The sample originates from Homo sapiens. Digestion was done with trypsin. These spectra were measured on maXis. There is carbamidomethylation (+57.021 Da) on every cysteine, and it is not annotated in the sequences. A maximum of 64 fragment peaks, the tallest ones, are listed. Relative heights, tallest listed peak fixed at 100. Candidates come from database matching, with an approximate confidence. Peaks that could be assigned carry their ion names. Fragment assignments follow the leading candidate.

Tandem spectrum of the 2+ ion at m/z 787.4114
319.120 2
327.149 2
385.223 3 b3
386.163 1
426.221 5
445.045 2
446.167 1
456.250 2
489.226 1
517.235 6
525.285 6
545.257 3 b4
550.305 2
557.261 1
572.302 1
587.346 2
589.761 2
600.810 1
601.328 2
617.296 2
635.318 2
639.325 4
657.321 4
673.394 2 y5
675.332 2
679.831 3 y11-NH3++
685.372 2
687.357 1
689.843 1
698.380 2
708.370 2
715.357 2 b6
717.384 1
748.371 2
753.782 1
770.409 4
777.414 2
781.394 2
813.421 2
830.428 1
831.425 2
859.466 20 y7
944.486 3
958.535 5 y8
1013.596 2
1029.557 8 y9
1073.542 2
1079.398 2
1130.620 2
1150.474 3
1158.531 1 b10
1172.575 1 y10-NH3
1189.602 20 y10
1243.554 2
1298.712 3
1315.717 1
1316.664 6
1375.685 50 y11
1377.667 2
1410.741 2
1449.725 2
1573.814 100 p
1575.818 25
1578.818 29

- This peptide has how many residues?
  Its length is 13 residues.

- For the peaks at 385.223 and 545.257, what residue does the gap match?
  Subtraction gives 160.034, which matches the residue mass of cysteine (C) with carbamidomethylation (160.031).

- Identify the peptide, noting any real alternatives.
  {"VVWCAVGEQELRK": "almost certain, 99%"}

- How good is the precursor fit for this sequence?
  Referenced to the computed m/z of 787.4114, the error is 0.0 ppm.

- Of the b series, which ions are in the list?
  b3, b4, b6 and b10.

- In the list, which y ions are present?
  y5, y7, y8, y9, y10 and y11.

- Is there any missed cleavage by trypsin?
  1 found, after R12.